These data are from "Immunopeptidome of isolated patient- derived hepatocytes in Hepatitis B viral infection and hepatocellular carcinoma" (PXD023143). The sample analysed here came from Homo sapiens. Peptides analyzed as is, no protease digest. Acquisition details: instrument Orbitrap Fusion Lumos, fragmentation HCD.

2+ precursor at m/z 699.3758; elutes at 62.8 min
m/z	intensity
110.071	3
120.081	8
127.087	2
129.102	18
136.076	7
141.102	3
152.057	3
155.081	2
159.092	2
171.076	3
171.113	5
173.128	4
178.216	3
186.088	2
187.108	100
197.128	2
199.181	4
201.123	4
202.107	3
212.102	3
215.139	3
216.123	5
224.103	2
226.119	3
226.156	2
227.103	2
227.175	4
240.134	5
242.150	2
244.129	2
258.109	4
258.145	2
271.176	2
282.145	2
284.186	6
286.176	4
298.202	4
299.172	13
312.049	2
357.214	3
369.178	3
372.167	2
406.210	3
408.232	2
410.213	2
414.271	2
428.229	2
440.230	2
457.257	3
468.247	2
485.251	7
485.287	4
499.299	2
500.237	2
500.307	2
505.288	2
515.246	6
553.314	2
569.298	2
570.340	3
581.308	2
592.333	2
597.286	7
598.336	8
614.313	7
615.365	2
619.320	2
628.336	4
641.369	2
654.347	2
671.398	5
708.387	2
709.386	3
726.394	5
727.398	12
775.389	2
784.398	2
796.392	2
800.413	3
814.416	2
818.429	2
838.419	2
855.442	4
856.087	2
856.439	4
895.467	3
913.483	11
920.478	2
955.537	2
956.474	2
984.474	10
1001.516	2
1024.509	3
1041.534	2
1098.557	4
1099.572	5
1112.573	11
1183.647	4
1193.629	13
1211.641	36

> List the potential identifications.
LGQWLQEEKVPA (prob. 0.99)

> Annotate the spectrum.
- 159.092: imm. W
- 171.113: b2
- 186.088: internal GQ
- 187.108: y2
- 197.128: internal VP
- 240.134: internal EK-H2O
- 242.150: internal LQ
- 258.109: internal QE
- 258.145: internal EK
- 271.176: a3
- 282.145: b3-NH3
- 286.176: y3
- 299.172: b3
- 357.214: internal EKV
- 372.167: internal GQW
- 414.271: y4
- 428.229: internal QWL
- 457.257: y8(2+)
- 485.251: b4
- 500.237: internal LQEE
- 515.246: internal QEEK
- 570.340: a5
- 581.308: b5-NH3
- 598.336: b5
- 654.347: y6-H2O
- 708.387: b6-H2O
- 726.394: b6
- 800.413: y7
- 855.442: b7
- 856.439: b7 M+1
- 984.474: b8
- 1099.572: y9
- 1112.573: b9
- 1183.647: a10
- 1193.629: b10-H2O
- 1211.641: b10

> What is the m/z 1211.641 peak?
The signal at m/z 1211.641 is annotated b10: the first 10 residues (LGQWLQEEKV), charge 1+.

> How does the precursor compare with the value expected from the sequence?
+1.4 ppm, based on a calculated m/z of 699.3748.

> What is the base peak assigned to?
m/z 187.108 is y2: the last 2 residues (PA), charge 1+.

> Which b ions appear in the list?
b2, b3, b4, b5, b6, b7, b8, b9 and b10.